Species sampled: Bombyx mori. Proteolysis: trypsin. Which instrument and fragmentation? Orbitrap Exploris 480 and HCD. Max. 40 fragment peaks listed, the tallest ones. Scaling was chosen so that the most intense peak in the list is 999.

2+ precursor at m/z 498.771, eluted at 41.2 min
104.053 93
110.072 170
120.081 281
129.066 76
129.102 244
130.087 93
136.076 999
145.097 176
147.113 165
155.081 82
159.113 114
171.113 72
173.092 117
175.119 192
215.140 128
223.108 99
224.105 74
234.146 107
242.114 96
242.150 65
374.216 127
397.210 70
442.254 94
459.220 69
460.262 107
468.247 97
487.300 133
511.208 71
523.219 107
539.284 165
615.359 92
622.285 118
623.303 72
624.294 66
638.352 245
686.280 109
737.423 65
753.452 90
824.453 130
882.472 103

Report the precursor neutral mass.
995.527 Da, the result of (m/z minus 1.00728) times 2.

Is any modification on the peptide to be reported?
No reportable modification.

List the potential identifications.
ATSVVAAYSK [firm, 99%]

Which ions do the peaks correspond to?
147.113 is y1 | 234.146 is y2 | 397.210 is y3 | 468.247 is y4 | 539.284 is y5 | 638.352 is y6 | 737.423 is y7 | 824.453 is y8 | 173.092 is b2 | 129.102 is y1-H2O | 130.087 is y1-NH3 | 155.081 is b2-H2O | 242.114 is b3-H2O | 145.097 is a2 | 171.113 is int. VA | 242.150 is int. VAA | 136.076 is immonium Y

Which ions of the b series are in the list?
b2.